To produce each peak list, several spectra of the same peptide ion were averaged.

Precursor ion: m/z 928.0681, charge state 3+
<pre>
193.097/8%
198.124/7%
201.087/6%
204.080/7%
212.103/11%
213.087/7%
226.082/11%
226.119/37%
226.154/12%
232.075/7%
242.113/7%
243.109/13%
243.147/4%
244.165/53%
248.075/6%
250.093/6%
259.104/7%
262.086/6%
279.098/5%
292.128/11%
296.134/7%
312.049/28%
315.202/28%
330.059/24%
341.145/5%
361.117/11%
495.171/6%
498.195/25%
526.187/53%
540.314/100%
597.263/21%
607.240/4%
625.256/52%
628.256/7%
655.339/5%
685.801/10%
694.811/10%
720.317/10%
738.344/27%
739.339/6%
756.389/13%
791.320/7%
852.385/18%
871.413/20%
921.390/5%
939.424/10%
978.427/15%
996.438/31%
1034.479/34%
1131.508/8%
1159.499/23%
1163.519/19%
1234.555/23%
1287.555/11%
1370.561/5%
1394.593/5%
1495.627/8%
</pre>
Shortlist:
1. DDTGHVINSGYQTC(cam)AEYDTDPQAPK, confident, 99%
PTMs: carbamidomethylation on C14 | Backbone bonds with an ion: 18 of 24
Fragment assignments: [(198.124, "internal PQ-CO"), (201.087, "internal AE"), (204.080, "internal C(cam)A-CO"), (213.087, "internal DP"), (226.119, "internal PQ"), (226.154, "y2-H2O"), (232.075, "internal C(cam)A"), (244.165, "y2"), (259.104, "internal NSG"), (262.086, "internal TC(cam)"), (279.098, "internal YD"), (292.128, "internal YQ"), (296.134, "internal TGH"), (315.202, "y3"), (341.145, "internal DPQ"), (361.117, "internal C(cam)AE"), (495.171, "internal YDTD"), (498.195, "a5"), (526.187, "b5"), (540.314, "y5"), (597.263, "a6"), (607.240, "b6-H2O"), (625.256, "b6"), (655.339, "y6"), (685.801, "b13-H2O++"), (694.811, "b13++"), (738.344, "b7"), (739.339, "b7 isotope"), (756.389, "y7"), (852.385, "b8"), (871.413, "y8"), (939.424, "b9"), (978.427, "b10-H2O"), (996.438, "b10"), (1034.479, "y9"), (1131.508, "a11"), (1159.499, "b11"), (1163.519, "y10"), (1234.555, "y11"), (1287.555, "b12"), (1394.593, "y12"), (1495.627, "y13")]

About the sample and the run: This one is from Escherichia coli. Fragmentation technique: HCD.